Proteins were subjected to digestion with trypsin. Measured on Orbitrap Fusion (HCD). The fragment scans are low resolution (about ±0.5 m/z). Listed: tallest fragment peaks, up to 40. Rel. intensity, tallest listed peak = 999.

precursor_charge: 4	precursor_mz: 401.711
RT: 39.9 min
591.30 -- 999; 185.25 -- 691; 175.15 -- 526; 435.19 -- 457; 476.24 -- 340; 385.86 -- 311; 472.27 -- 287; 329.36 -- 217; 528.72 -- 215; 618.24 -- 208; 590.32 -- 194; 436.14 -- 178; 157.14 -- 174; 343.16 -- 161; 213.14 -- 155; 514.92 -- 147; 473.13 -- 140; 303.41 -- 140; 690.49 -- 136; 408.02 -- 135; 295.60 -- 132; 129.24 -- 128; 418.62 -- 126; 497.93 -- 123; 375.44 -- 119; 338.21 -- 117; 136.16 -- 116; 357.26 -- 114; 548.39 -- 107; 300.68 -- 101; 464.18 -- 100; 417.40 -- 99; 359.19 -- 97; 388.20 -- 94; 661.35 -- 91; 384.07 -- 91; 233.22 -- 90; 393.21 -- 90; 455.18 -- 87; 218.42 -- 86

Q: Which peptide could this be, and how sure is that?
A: IYDRLHEELPYR
Confidence: confident, 99%
Other contenders: -

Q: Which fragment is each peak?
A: {"136.16": "Imm-Y", "157.14": "y1-H2O", "175.15": "y1", "338.21": "y2", "435.19": "y3", "436.14": "y3 M+1", "464.18": "b7^2", "472.27": "y7^2", "528.72": "b8^2 or y8^2", "548.39": "y4 or b4", "661.35": "b5"}

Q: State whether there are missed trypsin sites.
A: n = 1; after R4.

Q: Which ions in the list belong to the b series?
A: b5 and b7.